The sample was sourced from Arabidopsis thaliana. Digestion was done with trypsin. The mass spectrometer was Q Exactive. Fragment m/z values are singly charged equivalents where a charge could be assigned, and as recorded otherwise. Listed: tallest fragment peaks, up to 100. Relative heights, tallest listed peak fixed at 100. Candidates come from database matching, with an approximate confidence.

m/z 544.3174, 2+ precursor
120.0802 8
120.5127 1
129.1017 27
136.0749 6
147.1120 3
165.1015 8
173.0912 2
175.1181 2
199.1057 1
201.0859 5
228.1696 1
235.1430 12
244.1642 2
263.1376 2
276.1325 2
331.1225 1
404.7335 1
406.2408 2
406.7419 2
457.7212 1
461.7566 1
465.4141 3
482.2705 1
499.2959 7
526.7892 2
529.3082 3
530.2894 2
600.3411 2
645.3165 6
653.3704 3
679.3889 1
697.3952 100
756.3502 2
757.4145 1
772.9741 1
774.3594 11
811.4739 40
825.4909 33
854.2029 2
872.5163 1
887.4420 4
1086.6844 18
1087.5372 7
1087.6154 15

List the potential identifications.
- YVKPTPVQR: 0.99

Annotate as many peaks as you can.
175.12 y1
499.30 y4
600.34 y5
697.40 y6
825.49 y7
263.14 b2
482.27 y4-NH3
679.39 y6-H2O
404.73 y7-NH3²⁺
235.14 a2
1087.62 prec
199.11 internal PT
228.17 internal VK
136.07 imm Y

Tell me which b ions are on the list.
b2.

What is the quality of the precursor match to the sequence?
The theoretical value, m/z 544.3166, yields a relative error of +1.5 ppm.

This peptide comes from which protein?
DEAD-box ATP-dependent RNA helicase 37 (RH37, Q84W89), residues 179 to 187 (not unique: other genes encoding it, 3).